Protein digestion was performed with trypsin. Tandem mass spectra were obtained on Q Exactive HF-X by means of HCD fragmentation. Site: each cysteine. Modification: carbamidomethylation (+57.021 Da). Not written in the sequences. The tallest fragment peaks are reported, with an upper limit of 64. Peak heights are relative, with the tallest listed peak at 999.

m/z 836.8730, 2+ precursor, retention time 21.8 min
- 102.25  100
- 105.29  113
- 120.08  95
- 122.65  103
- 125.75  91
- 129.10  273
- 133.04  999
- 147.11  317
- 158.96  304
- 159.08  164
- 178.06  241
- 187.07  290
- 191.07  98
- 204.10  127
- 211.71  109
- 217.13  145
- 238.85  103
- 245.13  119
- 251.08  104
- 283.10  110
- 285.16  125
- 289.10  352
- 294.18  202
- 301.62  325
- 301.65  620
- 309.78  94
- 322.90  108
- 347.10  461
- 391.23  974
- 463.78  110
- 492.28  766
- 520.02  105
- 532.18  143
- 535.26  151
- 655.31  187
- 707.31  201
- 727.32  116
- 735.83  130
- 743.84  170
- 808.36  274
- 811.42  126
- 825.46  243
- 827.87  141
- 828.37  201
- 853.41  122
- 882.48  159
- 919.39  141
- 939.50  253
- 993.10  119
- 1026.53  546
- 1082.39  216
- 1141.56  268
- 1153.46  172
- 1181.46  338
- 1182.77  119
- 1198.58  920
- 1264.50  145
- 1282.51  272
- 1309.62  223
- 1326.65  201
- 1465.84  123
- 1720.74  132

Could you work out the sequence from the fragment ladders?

Neutral mass 1671.731 Da (precursor m/z 836.8730, 2+).

Series: y; read from: C-terminus; start: water plus a proton (19.018):
y1 147.11: +128.09 = K
y2 294.18: +147.07 = F
y3 391.23: +97.05 = P
y4 492.28: +101.05 = T
y? 825.46: +333.18 = an unresolved gap
y? 882.48: +57.02 = G
y? 939.50: +57.02 = G
y? 1026.53: +87.03 = S
y? 1141.56: +115.03 = D
y? 1198.58: +57.02 = G
y? 1326.65: +128.07 = Q
The whole peptide (MH+) lies 346.09 above the last y ion, matching an unresolved gap

Reading from the N-terminal end, the b series starts at a proton (1.007):
b? 187.07: +186.06 = tentatively W, or A + D, or E + G, order unknown
b? 347.10: +160.03 = C(+57.02)
b? 532.18: +185.08 = tentatively A + N, or G + Q, order unknown
b? 1082.39: +550.21 = an unresolved gap
b? 1181.46: +99.07 = V
b? 1282.51: +101.05 = T
Remaining mass between the last b ion and MH+ - H2O: 372.22 = an unresolved gap

The complement of y 825.46 lies 234.10 from b 1082.39: tentatively A + Y, or F + S, or H + P, order unknown

The steps fix [gap 186.06]CQGDSGG[gap 234.10]VTPFK, where a mass stands for residues that they leave open.

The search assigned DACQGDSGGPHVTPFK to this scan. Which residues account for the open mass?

Gap 186.06 -> DA (186.064)
Gap 234.10 -> PH (234.112)
Peptide mass: 1671.731 Da (calculated).

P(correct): 0.99
Annotated peaks: 147.11 [y1] | 294.18 [y2] | 391.23 [y3] | 492.28 [y4] | 825.46 [y7] | 882.48 [y8] | 939.50 [y9] | 1026.53 [y10] | 1141.56 [y11] | 1198.58 [y12] | 1326.65 [y13] | 743.84 [y14++] | 187.07 [b2] | 347.10 [b3] | 532.18 [b5] | 1082.39 [b11] | 1181.46 [b12] | 1282.51 [b13] | 129.10 [y1-H2O] | 1309.62 [y13-NH3] | 655.31 [y13-NH3++] | 1264.50 [b13-H2O] | 159.08 [a2] | 1153.46 [a12] | 827.87 [parent-H2O++] | 217.13 [internal PF-CO] | 245.13 [internal PF] | 289.10 [internal CQ] | 120.08 [immonium F] | 133.04 [immonium C(cam)] | 828.37 [parent-H2O++ 13C]